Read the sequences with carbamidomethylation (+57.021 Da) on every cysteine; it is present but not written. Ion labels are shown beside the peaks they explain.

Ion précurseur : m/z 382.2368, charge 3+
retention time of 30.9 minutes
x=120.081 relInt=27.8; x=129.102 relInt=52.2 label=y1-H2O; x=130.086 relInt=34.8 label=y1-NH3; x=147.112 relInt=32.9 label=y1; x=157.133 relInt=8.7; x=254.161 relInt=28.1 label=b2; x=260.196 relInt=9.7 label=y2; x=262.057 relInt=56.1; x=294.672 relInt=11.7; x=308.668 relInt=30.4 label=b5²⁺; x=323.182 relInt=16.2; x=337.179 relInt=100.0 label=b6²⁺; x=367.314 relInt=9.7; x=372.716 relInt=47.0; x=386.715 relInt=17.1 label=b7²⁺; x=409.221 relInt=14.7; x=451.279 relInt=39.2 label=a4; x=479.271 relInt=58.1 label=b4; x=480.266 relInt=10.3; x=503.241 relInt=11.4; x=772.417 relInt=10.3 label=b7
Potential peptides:
* RPPQHGVLLK: 0.99
Modifications: none
Error: +0.8 ppm
Intensity explained: 66%
Backbone bonds with an ion: 7 of 9
Organism: Homo sapiens
Precursor neutral mass: 1143.689 Da
Order not fixed by the main ion series: R1-P2, P3-Q4

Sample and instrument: The sample was prepared from Homo sapiens. Experimental condition: strain: HepG2; material: cell lysate; extract: anti-Flag pull-down; time: 24 h after adenovirus. Proteins were proteolysed with trypsin. Acquisition details: instrument Orbitrap Fusion, fragmentation HCD.